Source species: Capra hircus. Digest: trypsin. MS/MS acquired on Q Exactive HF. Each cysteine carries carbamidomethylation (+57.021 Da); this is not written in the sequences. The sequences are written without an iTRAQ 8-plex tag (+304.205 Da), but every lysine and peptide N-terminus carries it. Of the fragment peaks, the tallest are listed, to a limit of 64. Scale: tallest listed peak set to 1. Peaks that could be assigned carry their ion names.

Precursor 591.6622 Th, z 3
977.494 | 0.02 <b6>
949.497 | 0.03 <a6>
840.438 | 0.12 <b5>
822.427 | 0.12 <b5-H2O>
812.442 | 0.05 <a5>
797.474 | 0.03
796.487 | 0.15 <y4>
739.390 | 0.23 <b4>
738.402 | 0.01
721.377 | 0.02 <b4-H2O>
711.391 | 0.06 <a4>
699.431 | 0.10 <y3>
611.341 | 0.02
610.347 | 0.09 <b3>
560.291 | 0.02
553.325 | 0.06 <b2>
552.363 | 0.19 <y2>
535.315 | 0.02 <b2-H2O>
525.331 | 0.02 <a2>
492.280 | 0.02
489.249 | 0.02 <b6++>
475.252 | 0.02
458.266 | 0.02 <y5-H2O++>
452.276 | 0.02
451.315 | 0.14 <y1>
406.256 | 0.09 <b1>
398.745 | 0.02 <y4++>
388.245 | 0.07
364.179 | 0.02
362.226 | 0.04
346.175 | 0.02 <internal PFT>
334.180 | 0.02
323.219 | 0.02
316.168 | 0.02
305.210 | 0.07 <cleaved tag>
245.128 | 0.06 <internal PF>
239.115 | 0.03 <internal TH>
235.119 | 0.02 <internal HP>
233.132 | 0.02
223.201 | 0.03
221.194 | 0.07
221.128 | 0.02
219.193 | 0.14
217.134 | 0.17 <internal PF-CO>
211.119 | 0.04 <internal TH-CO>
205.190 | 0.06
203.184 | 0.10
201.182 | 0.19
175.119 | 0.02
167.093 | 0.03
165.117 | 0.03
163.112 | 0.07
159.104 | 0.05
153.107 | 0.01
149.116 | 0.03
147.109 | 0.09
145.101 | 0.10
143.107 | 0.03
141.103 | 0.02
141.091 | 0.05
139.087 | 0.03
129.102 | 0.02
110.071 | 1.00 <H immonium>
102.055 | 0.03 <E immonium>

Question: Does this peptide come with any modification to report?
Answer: No, none.

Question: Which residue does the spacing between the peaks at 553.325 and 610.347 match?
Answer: A difference of 57.022 is observed; it matches glycine (G), residue mass 57.021.

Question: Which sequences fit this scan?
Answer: TFGETHPFTK (99%)

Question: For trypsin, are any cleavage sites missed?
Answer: None were missed.

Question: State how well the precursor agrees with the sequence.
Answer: Since the calculated m/z is 591.6646, the error works out to -4.0 ppm.